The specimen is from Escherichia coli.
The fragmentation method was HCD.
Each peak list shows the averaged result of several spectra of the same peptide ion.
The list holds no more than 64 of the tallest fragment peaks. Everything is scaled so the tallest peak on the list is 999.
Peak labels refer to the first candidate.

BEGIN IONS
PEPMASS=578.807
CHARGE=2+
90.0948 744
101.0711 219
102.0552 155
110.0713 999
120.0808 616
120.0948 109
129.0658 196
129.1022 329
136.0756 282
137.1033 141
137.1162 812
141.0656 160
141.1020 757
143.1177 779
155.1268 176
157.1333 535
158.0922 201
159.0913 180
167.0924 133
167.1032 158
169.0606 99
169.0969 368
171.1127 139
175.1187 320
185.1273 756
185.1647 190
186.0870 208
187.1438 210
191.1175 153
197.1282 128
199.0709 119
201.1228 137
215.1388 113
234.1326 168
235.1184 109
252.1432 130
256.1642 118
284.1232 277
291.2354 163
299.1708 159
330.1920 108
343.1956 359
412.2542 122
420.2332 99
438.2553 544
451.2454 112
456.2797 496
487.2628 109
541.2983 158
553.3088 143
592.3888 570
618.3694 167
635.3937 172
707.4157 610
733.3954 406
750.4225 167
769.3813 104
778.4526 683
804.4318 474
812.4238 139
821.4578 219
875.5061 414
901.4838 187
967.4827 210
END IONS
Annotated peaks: none
Likeliest peptide: [Carbamyl]-GIPADK[Carbamyl]ISAR[Carbamyl]
Confidence: 60%
Alternatives: none found